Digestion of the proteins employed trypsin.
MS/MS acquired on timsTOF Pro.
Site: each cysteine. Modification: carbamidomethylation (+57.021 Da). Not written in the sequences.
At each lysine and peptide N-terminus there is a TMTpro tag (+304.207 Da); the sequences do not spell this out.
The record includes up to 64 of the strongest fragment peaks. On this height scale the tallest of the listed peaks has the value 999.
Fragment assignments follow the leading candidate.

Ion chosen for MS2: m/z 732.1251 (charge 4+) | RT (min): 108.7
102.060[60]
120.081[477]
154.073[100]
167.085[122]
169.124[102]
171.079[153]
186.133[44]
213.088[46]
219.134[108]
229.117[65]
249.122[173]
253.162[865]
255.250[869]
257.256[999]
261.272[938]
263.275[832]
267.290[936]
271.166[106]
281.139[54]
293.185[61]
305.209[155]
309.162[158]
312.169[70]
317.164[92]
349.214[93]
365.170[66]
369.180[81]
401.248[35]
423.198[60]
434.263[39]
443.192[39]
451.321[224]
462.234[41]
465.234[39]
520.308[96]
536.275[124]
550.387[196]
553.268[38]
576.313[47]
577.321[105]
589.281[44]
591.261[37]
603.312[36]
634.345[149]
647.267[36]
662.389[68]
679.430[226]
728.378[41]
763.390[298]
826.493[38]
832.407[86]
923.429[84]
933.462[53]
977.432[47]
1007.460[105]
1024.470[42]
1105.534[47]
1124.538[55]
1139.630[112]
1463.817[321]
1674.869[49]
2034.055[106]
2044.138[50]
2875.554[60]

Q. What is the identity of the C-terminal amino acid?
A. Lysine [K].

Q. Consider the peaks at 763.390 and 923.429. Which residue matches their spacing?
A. With a residue mass of 160.031, cysteine (C) with carbamidomethylation matches the gap of 160.039.

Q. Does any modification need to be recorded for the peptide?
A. Nope.

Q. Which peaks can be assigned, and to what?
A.
| m/z | ion |
|---|---|
| 451.321 | y1 +K |
| 550.387 | y2 +V |
| 679.430 | y3 +E |
| 826.493 | y4 +F |
| 1139.630 | y7 +PDT |
| 1674.869 | y13 |
| 520.308 | b3 +ASG |
| 577.321 | b4 +G |
| 634.345 | b5 +G |
| 763.390 | b6 +E |
| 923.429 | b7 +C |
| 1024.470 | b8 +T |
| 1105.534 | b9-H2O |
| 120.081 | imm. F |

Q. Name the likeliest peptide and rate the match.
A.
  ASGGGECTVQPVGPNAPDTFEVK	almost certain

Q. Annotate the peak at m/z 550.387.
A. That's y2 at m/z 550.387, in other words the last 2 residues (VK), charge 1+.

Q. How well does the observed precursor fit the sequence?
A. -4.2 ppm, based on a calculated m/z of 732.1282.

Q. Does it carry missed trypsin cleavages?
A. None present.

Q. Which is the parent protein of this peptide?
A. E3 ubiquitin-protein ligase (Dtx3l, A0A9J7FU95), residues 34 to 56; number of other genes with the same peptide: 2.